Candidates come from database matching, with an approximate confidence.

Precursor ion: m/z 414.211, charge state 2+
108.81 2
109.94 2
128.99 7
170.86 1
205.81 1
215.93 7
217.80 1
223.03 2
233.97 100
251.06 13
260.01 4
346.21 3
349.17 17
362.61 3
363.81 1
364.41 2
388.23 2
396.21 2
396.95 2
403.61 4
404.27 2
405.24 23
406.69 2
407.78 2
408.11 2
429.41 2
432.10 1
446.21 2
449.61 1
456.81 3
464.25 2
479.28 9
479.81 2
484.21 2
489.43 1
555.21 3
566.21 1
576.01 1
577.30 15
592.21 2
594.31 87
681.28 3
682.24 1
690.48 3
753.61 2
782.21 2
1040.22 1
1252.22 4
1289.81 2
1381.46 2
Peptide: HLLDDSK (0.99)
Modifications: none | Monoisotopic mass: 826.4185 Da | Cleavages seen: 5 of 6
Ion assignments: 128.99 = y1-H2O, 223.03 = a2, 233.97 = y2, 251.06 = b2, 346.21 = b3-H2O, 349.17 = y3, 405.24 = p-H2O++, 446.21 = y4-H2O, 479.28 = b4, 577.30 = y5, 594.31 = b5, 681.28 = b6, 682.24 = b6 isotope, 690.48 = y6

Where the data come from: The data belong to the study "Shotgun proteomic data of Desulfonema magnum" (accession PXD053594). Organism of origin: Desulfonema magnum str. Montpellier. Sample conditions: material: cells; medium: 4-hydroxybenzoate; extract: whole-cell lysate, in-solution tryptic digest (shotgun). The digesting enzyme was trypsin. Data acquired on Bruker Daltonics amaZon series. Fragment tolerance: 0.5 m/z.